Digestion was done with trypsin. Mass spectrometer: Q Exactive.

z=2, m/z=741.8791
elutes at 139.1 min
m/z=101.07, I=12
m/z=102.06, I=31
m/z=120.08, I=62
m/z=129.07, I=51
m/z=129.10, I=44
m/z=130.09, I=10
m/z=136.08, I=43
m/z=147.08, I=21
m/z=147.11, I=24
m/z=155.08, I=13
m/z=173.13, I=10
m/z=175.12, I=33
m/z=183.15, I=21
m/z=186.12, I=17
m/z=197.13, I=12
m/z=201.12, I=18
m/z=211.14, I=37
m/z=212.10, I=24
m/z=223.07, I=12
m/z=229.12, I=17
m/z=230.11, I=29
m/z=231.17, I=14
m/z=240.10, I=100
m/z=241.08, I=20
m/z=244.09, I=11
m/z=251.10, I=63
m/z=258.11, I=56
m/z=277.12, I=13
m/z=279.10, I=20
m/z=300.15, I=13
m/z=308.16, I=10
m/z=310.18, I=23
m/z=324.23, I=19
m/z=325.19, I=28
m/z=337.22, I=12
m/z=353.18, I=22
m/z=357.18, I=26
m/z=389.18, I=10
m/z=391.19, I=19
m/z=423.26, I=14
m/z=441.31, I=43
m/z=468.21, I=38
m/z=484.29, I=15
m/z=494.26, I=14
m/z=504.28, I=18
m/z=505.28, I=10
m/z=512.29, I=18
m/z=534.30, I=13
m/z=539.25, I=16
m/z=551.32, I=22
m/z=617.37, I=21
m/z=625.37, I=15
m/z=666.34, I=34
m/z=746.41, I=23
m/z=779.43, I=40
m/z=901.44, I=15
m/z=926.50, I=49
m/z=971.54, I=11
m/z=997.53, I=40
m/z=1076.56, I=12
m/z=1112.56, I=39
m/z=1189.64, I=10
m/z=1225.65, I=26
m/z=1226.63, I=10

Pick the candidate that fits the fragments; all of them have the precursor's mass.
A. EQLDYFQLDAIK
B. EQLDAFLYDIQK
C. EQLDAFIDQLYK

(C)
Matching the b and y ions to the spectrum gives 5 for A, 8 for B and 11 for C.

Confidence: 0.99
Peak assignments:
| m/z | ion |
|---|---|
| 101.07 | imm. Q |
| 102.06 | a_1 |
| 120.08 | imm. F |
| 129.10 | y_1-H2O |
| 130.09 | y_1-NH3 |
| 136.08 | imm. Y |
| 147.11 | y_1 |
| 201.12 | internal LD-CO |
| 229.12 | internal LD |
| 230.11 | a_2 |
| 240.10 | b_2-H2O |
| 241.08 | b_2-NH3 |
| 244.09 | internal DQ |
| 258.11 | b_2 |
| 300.15 | internal LDA |
| 310.18 | y_2 |
| 353.18 | b_3-H2O |
| 357.18 | internal QLD |
| 423.26 | y_3 |
| 468.21 | b_4-H2O |
| 534.30 | y_4-NH3 |
| 539.25 | b_5-H2O |
| 551.32 | y_4 |
| 666.34 | y_5 |
| 779.43 | y_6 |
| 926.50 | y_7 |
| 997.53 | y_8 |
| 1112.56 | y_9 |
| 1225.65 | y_10 |